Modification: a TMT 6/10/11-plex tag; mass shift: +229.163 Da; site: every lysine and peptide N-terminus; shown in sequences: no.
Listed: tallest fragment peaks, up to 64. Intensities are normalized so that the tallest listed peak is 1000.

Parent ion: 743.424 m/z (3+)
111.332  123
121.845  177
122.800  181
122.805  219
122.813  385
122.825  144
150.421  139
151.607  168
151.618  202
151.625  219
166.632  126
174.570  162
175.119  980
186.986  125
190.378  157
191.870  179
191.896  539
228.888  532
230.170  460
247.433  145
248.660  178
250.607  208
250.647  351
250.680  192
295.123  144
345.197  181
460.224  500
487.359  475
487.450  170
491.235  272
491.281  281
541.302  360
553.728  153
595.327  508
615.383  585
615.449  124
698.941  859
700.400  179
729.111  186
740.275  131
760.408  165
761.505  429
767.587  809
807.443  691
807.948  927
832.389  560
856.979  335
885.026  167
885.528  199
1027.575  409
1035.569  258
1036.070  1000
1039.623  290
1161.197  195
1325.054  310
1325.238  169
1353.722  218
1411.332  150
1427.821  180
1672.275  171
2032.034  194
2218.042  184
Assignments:
ion	m/z
y(1) +R	175.119
y(5)	615.383
y(9)	1039.623
y(10)++ +K	698.941
y(14)++	885.026
b(1) +D	345.197
b(2) +D	460.224
b(6)	832.389
b(7)++ +K	595.327
b(9)++ +PI	700.400
b(11)++ +VD	807.443
b(12)++ +V	856.979
b(15)++ +ILD	1027.575
intact tag	230.170
b(11)++ 13C	807.948
y(14)++ 13C	885.528
Best hit: DDLGSDKPIVDVILDR
Chance of being right: 99%
Close rivals: none found
Modifications: only the fixed ones | Chemical formula: C92[13C]8H168N22[15N]2O32 | Calculated mass: 2227.2466 Da | Bond coverage: 8 of 15 | Measured neutral mass: 2227.250 Da | Order not fixed by the main ion series: L3-D6, P8-I9, V10-D11, I13-D15

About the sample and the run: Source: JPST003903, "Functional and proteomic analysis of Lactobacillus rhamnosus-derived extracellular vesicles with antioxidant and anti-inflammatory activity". Species of origin: Lacticaseibacillus rhamnosus. The proteins had been digested by trypsin. Fragmentation type: HCD.